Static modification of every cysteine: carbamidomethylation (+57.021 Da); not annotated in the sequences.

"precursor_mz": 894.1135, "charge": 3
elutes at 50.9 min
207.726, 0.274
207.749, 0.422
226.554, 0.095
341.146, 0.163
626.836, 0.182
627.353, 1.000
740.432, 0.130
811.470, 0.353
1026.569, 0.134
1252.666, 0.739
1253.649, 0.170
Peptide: AFGVDEDIQDGPALPENTALPNGLAR, 60%
Matched peaks:
341.146 int(PEN)
626.836 y12(2+)
627.353 y6
740.432 y7
811.470 y8
1026.569 y10
1252.666 y12

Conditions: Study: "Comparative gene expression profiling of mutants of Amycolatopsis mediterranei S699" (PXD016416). The analysed material came from Amycolatopsis mediterranei S699. Digestion enzyme: trypsin. Mass spectrometer: Q Exactive.